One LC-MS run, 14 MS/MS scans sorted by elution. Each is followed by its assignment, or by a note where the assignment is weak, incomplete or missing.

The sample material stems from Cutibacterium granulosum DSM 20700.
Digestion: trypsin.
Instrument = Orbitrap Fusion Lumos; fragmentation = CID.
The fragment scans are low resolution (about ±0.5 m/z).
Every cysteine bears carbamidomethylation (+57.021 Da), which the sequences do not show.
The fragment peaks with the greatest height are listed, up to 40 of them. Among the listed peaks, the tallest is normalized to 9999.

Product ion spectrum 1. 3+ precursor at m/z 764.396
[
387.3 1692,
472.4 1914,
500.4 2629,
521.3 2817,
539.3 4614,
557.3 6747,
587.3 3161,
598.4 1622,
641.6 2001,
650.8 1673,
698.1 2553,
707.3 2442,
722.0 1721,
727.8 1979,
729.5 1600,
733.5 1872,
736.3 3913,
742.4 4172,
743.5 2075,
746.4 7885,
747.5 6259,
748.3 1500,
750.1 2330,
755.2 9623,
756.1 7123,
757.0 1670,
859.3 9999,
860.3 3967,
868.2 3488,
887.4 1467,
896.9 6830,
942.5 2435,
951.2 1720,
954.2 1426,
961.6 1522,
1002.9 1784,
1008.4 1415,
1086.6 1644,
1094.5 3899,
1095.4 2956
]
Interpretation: not identified

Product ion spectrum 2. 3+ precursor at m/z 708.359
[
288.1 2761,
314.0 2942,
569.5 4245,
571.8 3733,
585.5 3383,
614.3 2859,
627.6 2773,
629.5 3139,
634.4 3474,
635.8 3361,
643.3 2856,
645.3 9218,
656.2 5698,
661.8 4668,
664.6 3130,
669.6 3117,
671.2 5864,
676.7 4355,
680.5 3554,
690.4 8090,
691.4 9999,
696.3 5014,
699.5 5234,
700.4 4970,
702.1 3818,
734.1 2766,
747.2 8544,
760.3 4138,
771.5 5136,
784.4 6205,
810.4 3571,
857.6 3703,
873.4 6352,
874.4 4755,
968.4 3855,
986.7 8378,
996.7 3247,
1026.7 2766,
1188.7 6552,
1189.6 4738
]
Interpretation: QYTTHPSAVGIIALDEHDR (70%)
Matched peaks: {"b5-NH3": 614.3, "y5": 671.2, "y14²⁺": 747.2, "y6 or b15²⁺": 784.4, "y8": 968.4}

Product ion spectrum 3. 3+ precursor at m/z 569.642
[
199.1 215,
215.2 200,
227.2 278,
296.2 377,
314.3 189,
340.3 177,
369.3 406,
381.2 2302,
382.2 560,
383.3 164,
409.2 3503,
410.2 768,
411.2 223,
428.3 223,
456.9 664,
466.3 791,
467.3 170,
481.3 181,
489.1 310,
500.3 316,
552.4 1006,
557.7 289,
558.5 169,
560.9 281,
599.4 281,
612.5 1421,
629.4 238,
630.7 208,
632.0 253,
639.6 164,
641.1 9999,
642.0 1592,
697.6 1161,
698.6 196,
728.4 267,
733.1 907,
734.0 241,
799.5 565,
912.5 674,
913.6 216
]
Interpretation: not identified

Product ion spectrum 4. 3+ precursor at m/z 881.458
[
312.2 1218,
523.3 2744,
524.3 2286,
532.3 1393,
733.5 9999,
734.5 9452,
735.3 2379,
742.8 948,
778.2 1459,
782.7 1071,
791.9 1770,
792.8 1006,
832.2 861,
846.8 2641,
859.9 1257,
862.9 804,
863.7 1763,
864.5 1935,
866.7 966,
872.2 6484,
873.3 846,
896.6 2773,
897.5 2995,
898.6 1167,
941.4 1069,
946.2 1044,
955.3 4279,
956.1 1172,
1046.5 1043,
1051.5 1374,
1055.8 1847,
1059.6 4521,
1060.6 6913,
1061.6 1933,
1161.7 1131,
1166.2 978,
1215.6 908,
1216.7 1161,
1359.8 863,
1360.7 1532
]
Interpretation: unidentified

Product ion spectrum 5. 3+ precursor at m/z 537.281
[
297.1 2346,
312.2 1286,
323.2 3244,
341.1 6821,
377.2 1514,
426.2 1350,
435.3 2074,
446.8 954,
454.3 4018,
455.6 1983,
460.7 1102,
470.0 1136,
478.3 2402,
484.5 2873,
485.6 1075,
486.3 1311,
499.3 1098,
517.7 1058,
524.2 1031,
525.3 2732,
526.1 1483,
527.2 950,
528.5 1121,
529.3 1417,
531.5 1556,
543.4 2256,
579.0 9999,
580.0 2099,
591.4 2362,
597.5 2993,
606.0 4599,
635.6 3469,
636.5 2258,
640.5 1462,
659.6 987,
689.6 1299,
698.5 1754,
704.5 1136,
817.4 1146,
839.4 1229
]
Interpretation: (pyro)-QTQLADLASHLHHR (55%)
Matched peaks: {"y2": 312.2, "b3-H2O": 323.2, "b3": 341.1, "b7²⁺": 377.2, "b4": 454.3, "y8²⁺": 486.3, "b5": 525.3, "parent-H2O³⁺": 531.5, "y9²⁺": 543.4, "y10²⁺": 579.0, "y11²⁺": 635.6, "b6": 640.5}

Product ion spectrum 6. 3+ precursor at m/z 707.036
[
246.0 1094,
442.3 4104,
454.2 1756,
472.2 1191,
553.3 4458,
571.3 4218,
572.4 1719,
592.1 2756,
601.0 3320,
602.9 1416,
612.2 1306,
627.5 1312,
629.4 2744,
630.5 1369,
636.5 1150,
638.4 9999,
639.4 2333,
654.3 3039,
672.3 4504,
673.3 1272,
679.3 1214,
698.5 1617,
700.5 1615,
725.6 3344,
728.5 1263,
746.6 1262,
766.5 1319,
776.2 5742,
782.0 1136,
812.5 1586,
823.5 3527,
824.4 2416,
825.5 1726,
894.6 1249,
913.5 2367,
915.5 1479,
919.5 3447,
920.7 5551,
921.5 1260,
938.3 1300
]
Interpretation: IAIMHAGGPAPGMNTAAQALAR (90%)
PTMs: none; Bond coverage: 6 of 21
Matched peaks: {"y2": 246.0, "y12²⁺": 601.0, "b13²⁺": 602.9, "y13-H2O²⁺": 627.5, "y6": 629.4, "y6 13C": 630.5, "y13²⁺": 636.5, "y7": 700.5, "y9": 915.5, "b10": 919.5}

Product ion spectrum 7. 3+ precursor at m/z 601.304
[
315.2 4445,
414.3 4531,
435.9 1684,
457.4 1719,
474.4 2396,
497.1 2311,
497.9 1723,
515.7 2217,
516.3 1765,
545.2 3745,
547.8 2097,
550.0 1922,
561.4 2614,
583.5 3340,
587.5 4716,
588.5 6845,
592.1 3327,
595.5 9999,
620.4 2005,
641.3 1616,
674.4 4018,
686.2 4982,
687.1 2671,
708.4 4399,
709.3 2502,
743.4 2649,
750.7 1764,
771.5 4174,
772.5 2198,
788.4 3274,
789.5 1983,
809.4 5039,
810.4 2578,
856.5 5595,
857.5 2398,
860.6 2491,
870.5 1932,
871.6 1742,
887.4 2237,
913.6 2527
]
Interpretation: RDGEWVLHTYAELGR (85%)
PTMs: none; Bond coverage: 6 of 14
Matched peaks: {"y4": 474.4, "b8²⁺": 497.1, "y5": 545.2, "b9²⁺": 547.8, "parent-H2O³⁺": 595.5, "b10-H2O²⁺": 620.4, "y6": 708.4, "y6 13C": 709.3, "b6": 743.4, "y7": 809.4, "y7 13C": 810.4, "b7": 856.5, "b7 13C": 857.5}

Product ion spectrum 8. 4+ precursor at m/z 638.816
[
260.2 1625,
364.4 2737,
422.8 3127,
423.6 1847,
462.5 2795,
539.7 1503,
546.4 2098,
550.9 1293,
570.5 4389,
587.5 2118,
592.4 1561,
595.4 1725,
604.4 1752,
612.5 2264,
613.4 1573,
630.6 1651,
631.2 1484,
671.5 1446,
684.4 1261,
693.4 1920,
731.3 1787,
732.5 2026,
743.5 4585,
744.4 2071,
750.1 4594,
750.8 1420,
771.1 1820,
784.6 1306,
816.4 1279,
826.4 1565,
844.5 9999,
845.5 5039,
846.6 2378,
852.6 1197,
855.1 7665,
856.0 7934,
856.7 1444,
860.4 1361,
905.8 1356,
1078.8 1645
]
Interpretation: none found

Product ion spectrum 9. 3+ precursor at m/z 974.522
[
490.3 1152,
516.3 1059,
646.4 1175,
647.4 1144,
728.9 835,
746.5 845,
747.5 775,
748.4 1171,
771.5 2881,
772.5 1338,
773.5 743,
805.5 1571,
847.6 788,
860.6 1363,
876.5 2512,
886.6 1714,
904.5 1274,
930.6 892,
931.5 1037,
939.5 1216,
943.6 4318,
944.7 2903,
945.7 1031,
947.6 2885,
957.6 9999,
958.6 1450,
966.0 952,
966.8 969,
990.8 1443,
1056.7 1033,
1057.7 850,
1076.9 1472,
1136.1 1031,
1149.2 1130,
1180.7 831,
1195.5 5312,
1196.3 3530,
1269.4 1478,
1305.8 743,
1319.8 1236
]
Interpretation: unassigned

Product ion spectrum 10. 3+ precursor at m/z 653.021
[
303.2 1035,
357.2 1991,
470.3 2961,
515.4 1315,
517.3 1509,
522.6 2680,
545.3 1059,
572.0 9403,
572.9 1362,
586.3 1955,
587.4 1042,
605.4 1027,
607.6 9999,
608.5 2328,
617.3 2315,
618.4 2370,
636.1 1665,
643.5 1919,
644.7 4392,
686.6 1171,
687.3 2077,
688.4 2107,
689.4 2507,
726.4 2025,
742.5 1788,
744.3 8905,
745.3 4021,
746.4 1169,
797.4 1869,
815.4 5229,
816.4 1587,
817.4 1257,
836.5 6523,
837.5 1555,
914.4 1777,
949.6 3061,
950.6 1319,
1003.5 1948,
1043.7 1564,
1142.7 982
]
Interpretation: no confident match

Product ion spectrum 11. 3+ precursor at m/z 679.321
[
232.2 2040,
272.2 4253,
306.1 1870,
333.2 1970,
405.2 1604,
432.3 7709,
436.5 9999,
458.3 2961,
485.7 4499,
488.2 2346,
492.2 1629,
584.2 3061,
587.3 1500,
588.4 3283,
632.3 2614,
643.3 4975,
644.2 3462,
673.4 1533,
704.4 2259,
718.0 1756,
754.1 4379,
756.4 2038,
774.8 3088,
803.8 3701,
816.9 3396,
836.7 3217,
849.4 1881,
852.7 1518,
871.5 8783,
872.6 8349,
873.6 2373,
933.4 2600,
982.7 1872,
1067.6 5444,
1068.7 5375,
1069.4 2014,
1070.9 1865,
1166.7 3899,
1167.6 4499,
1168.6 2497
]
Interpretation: none found

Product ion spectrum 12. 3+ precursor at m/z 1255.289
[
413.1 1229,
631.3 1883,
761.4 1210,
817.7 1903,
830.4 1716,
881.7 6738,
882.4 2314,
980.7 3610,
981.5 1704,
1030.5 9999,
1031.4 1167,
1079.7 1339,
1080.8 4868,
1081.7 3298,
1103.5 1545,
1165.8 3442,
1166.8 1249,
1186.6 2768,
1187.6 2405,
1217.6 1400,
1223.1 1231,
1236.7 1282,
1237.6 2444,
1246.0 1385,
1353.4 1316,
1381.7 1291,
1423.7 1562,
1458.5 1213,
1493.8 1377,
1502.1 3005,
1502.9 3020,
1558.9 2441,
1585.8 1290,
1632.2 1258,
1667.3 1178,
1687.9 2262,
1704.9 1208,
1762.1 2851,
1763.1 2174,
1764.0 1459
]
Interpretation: HINAHATSTPQGDTAEAMSIREALGTAAEDVLVTGTK (60%)
Matched peaks: {"y13²⁺": 631.3, "b10": 1030.5, "b10 13C": 1031.4, "y11": 1103.5, "y12-H2O or b23-H2O²⁺": 1186.6, "y24²⁺": 1217.6, "b15": 1502.9}

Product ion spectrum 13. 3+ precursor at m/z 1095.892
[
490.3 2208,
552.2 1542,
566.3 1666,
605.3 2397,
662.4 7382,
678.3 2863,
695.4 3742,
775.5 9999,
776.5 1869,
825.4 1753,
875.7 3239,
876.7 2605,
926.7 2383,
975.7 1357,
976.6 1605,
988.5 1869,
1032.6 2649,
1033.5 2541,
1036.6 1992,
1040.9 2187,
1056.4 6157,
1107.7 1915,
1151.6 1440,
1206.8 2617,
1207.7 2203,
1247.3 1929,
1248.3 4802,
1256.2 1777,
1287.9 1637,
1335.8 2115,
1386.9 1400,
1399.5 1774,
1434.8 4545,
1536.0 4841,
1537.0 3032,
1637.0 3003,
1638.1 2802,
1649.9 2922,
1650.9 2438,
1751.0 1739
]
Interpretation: unassigned

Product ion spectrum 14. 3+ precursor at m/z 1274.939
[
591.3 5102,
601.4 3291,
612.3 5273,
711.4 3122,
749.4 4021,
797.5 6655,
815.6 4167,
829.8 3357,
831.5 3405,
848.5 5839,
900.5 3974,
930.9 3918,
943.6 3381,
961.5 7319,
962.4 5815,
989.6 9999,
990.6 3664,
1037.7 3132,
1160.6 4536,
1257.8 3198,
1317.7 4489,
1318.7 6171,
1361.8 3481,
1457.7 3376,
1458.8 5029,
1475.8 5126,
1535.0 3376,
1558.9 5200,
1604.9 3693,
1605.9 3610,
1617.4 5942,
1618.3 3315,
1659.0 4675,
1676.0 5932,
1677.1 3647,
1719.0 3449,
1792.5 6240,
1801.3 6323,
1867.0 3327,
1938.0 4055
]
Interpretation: SVLGIMTLGASSGDSVTVAGDDEEDVNTIADLVASDLDA (60%)
Matched peaks: {"y6": 591.3, "b6": 601.4, "b8-H2O": 797.5, "b8": 815.6, "b10": 943.6, "y10": 989.6, "y10 13C": 990.6, "y13": 1317.7, "b16": 1475.8, "b18": 1676.0, "b18 13C": 1677.1}